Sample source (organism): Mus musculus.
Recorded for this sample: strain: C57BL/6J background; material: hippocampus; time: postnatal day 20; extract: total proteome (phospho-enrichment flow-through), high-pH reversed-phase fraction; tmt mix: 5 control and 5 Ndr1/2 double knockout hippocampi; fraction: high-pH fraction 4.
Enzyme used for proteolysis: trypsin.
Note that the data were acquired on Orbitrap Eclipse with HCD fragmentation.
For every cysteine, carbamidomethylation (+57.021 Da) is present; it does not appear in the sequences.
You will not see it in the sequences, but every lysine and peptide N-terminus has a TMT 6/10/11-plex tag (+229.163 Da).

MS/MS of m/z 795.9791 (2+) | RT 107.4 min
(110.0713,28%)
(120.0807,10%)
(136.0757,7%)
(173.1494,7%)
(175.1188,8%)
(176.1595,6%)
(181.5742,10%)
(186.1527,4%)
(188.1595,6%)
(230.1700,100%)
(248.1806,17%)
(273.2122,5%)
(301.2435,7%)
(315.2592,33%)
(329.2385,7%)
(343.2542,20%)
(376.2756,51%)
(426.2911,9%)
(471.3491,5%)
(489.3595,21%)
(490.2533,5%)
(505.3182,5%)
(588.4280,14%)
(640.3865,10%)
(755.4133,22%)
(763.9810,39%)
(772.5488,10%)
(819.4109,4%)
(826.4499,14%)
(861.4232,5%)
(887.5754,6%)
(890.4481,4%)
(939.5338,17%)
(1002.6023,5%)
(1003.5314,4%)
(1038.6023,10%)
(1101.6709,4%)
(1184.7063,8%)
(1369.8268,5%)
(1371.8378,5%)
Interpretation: IM[+15.9949]VDDAIVIK
Confidence in the match: 99%
Elemental formula: C66[13C]8H129N13[15N]2O20S
Precursor mass error: -2.0 ppm
Intensity explained: 74%
Bonds covered: 9 of 9
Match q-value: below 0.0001
Protein: Autophagy-related protein 2 homolog B (Atg2b, Q80XK6)
Order taken from the database: none
Fragment annotation:
(110.0713,28%) n/a
(120.0807,10%) n/a
(136.0757,7%) n/a
(173.1494,7%) n/a
(175.1188,8%) n/a
(176.1595,6%) n/a
(181.5742,10%) n/a
(186.1527,4%) n/a
(188.1595,6%) n/a
(230.1700,100%) tag ion
(248.1806,17%) n/a
(273.2122,5%) n/a
(301.2435,7%) n/a
(315.2592,33%) a1
(329.2385,7%) n/a
(343.2542,20%) b1
(376.2756,51%) y1
(426.2911,9%) b2-CH4SO
(471.3491,5%) y2-H2O
(489.3595,21%) y2
(490.2533,5%) n/a
(505.3182,5%) n/a
(588.4280,14%) y3
(640.3865,10%) b4-CH4SO
(755.4133,22%) b5-CH4SO
(763.9810,39%) precursor-CH4SO++
(772.5488,10%) y5
(819.4109,4%) b5
(826.4499,14%) b6-CH4SO
(861.4232,5%) n/a
(887.5754,6%) y6
(890.4481,4%) b6
(939.5338,17%) b7-CH4SO
(1002.6023,5%) y7
(1003.5314,4%) b7
(1038.6023,10%) b8-CH4SO
(1101.6709,4%) y8
(1184.7063,8%) y9-CH4SO
(1369.8268,5%) n/a
(1371.8378,5%) n/a